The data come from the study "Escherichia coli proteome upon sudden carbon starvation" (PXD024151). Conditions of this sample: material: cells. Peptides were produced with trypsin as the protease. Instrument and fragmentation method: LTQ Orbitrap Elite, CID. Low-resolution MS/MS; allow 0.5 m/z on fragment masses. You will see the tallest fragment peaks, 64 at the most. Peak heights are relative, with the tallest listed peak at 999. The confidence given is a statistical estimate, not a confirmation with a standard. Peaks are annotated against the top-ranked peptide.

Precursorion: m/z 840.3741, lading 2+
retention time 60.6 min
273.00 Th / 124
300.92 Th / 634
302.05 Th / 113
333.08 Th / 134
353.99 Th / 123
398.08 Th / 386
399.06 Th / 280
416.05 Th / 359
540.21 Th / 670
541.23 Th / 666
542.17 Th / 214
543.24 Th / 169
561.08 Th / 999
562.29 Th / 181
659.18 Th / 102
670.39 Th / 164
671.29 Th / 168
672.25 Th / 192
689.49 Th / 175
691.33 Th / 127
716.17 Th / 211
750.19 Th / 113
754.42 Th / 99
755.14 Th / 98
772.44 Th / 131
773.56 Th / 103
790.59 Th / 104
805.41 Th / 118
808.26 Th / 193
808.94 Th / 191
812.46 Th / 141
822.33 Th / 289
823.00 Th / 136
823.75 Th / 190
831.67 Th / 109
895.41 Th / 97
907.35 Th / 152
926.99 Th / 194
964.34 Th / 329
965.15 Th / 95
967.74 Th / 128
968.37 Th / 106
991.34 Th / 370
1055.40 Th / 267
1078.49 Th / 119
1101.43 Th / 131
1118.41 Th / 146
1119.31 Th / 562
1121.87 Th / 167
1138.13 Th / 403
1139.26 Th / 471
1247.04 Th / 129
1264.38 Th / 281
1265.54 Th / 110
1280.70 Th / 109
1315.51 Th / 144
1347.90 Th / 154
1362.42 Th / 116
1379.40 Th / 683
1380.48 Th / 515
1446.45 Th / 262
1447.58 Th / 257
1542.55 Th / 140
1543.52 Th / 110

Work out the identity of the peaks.
333.08	y3 +VSK
561.08	y5 +PM
689.49	y6 +Q
907.35	y8 +AM[Oxidation]
964.34	y9 +G
1078.49	y10 +N
540.21	y10 2+
1264.38	y11 +W
1379.40	y12 +D
1542.55	y13 +Y
300.92	b2 +HY
416.05	b3 +D
716.17	b5 +WN
991.34	b8 +GAM[Oxidation]
1119.31	b9 +Q
1446.45	b12 +PMV
671.29	y6-H2O
672.25	y6-NH3
1362.42	y12-NH3
398.08	b3-H2O
755.14	b6-H2O
1101.43	b9-H2O
273.00	a2
965.15	y9 M+1
1265.54	y11 M+1
1380.48	y12 M+1
1447.58	b12 M+1
1543.52	y13 M+1

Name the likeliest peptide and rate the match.
* HYDWNGAM[Oxidation]QPMVSK | near certain

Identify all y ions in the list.
y3, y5, y6, y8, y9, y10, y11, y12 and y13.